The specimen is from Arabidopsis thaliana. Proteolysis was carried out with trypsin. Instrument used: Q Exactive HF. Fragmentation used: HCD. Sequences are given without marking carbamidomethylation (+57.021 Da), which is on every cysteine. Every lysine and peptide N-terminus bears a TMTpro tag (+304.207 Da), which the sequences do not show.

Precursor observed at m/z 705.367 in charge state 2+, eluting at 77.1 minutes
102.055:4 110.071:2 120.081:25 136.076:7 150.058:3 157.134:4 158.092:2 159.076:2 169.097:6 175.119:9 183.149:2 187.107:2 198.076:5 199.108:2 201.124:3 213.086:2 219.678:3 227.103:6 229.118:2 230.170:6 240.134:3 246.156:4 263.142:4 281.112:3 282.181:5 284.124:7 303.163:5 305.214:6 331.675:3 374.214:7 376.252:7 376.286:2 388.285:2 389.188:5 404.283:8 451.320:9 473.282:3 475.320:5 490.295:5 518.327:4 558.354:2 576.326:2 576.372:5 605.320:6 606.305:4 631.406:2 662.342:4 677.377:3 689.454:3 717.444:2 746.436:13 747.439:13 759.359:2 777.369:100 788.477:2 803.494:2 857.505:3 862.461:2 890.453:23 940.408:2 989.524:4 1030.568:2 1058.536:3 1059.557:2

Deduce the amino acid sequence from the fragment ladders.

For the precursor at m/z 705.367 in charge state 2+, the neutral mass is 1408.719 Da.

b series, N-terminal end first, starting from the mass of a proton (1.007):
b1 376.252: +375.245 = A with the terminal +304.21
b2 490.295: +114.043 = N
b3 605.320: +115.025 = D
b4 662.342: +57.022 = G
b5 777.369: +115.027 = D
b6 890.453: +113.084 = L/I
b7 989.524: +99.071 = V
From the last b ion to the whole peptide (MH+ - H2O): 402.19 = residues not identified by this step

What the steps support is ANDGDLV(402.19 Da); they leave the rest open. L stands for leucine or isoleucine, which have the same mass.

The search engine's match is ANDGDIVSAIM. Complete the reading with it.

SAIM accounts for the 402.19 gap (calc. 402.194).
Peptide mass: 1408.719 Da (calculated).

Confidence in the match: 99%
Fragment assignments: 150.058 -> y1, 159.076 -> int. SA, 169.097 -> int. VS-18, 187.107 -> int. VS, 201.124 -> int. DI-28, 229.118 -> int. DI, 263.142 -> y2, 305.214 -> tag ion, 376.252 -> b1, 490.295 -> b2, 605.320 -> b3, 662.342 -> b4, 759.359 -> b5-18, 777.369 -> b5, 862.461 -> a6, 890.453 -> b6, 989.524 -> b7, 1058.536 -> b8-18